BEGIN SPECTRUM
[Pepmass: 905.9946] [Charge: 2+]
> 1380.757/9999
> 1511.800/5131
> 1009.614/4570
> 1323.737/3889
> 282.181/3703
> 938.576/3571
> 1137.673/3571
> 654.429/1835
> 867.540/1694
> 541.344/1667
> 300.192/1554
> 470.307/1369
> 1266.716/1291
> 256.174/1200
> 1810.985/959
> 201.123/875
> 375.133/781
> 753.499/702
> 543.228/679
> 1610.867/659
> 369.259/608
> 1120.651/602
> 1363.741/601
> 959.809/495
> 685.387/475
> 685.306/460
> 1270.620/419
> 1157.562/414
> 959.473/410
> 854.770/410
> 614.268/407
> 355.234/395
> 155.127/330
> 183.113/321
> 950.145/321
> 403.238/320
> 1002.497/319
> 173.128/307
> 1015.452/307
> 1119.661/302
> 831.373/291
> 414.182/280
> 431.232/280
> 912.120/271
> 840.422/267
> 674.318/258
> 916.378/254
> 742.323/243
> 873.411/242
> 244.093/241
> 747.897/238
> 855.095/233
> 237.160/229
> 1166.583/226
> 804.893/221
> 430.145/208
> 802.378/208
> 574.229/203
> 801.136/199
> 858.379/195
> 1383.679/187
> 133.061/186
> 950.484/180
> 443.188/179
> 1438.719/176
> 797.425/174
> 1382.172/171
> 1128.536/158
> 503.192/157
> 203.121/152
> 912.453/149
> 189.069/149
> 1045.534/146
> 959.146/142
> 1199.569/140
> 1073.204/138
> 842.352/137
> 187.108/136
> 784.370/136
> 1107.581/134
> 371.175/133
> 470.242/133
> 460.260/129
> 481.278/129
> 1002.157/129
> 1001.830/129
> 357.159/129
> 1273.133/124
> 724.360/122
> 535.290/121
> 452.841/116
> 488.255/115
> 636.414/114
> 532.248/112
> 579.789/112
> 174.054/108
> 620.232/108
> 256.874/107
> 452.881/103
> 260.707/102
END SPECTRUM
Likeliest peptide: ISVMGGEQAANVLATITK(+8.01) (0.99)
PTMs: a heavy SILAC label on K18
Error: -0.2 ppm
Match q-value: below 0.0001
Neutral mass: 1809.975 Da
Residues whose order the peaks leave open: I1-S2
Marked peaks: y14 1380.757 | y15 1511.800 | y10 1009.614 | y13 1323.737 | b3-H2O 282.181 | y9 938.576 | y11 1137.673 | y6 654.429 | y8 867.540 | y5 541.344 | b3 300.192 | y4 470.307 | y12 1266.716 | y2 256.174 | prec 1810.985 | b2 201.123 | internal-MGGE 375.133 | y7 753.499 | y16 1610.867 | y3 369.259 | y11-NH3 1120.651 | y14-NH3 1363.741 | b12 1157.562 | y1 155.127 | b2-H2O 183.113 | a4 403.238 | a2 173.128 | y11-H2O 1119.661 | b4 431.232 | b7 674.318 | b9 873.411 | internal-GGE 244.093 | b8 802.378 | y16-NH3^2 797.425 | internal-MG 189.069 | internal-SV 187.108 | b8-H2O 784.370 | b5-H2O 470.242 | a5 460.260 | b5 488.255 | y6-H2O 636.414

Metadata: Species: Homo sapiens. Sample conditions: strain: Jurkat T cells with heavy-labelled Raji B cells; material: PD-1-OST affinity-purified complexes from cell lysate; extract: Strep-Tactin affinity purification. Cleavage enzyme: trypsin. The spectra were recorded on Orbitrap Fusion Lumos. Peaks come from MaxQuant's processed lists, in which most multiply charged fragments are given as 1+.